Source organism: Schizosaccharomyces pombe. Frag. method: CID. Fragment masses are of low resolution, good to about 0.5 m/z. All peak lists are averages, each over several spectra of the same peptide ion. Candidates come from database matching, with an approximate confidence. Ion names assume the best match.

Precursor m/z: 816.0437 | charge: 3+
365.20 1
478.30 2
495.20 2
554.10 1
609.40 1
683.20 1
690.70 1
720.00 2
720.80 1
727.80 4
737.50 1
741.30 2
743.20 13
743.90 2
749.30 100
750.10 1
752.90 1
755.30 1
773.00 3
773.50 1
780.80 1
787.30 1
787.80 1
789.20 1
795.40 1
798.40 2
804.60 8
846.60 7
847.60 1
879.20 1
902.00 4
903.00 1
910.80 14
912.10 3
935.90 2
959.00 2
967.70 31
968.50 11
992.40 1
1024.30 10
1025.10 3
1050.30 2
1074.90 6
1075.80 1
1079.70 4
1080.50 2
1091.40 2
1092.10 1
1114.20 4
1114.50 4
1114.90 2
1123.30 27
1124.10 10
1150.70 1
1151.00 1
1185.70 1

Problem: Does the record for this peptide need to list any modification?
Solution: Yes (oxidation on M9 and carbamidomethylation on C16).

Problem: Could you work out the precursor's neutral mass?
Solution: Result 2445.109 Da; calc: (m/z − 1.00728) × 3.

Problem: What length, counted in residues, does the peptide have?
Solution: It contains 20 residues.

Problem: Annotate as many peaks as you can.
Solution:
y_6 741.30
y_18-18(3+) 743.20
y_18(3+) 749.30
y_12(2+) 773.00
y_13(2+) 846.60
y_14-18(2+) 902.00
y_14(2+) 910.80
y_15(2+) 967.70
y_16(2+) 1024.30
y_17(2+) 1074.90
y_18-18(2+) 1114.20
y_18(2+) 1123.30

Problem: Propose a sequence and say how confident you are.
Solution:
- SNPTLLEFM[+15.9949]QYHIDHC[+57.0215]PAEK [0.99]

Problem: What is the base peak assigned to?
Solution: It is y_18(3+) at m/z 749.30: the last 18 residues (PTLLEFMQYHIDHCPAEK), charge 3+.

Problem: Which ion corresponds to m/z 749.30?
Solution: Peak at m/z 749.30, assigned y_18(3+): the last 18 residues (PTLLEFMQYHIDHCPAEK), charge 3+.

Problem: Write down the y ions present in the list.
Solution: y6, y12, y13, y14, y15, y16, y17 and y18.

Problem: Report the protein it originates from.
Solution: Fatty acid synthase subunit alpha (fas2, Q10289), residues 439 to 458.